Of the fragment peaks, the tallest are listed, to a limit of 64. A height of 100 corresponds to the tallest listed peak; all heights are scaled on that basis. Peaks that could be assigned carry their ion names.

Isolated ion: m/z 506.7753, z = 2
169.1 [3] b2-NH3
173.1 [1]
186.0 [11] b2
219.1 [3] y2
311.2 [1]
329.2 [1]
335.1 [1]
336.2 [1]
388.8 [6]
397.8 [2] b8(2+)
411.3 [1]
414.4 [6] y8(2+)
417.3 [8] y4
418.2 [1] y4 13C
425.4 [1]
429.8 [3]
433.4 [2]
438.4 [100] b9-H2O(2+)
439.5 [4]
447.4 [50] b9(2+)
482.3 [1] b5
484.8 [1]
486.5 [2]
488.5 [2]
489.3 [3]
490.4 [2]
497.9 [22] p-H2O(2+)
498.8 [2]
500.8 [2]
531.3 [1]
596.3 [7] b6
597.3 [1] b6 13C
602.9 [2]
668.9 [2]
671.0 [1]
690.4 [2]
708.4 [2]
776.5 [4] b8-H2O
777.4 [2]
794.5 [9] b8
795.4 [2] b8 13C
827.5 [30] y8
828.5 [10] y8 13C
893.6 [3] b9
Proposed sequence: GQPKANPTVT
Estimated confidence: almost certain, 99%
Next best: none found
Mass error: +1.1 ppm
Explained intensity: 85%
Bond coverage: 5 of 9
Termini: one end was not made by the enzyme

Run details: The origin of the sample is Homo sapiens. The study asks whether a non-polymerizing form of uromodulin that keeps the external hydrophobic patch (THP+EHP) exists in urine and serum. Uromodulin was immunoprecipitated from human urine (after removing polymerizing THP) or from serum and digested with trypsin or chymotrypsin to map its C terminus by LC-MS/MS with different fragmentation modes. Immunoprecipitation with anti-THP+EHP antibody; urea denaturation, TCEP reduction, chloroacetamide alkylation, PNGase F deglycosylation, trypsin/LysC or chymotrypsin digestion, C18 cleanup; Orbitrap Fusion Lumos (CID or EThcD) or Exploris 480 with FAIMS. Conditions of this sample: method: Orbitrap Fusion Lumos, chymotrypsin digest, CID. enzyme=chymotrypsin. The data were collected using CID fragmentation. Low-resolution MS/MS; allow 0.5 m/z on fragment masses.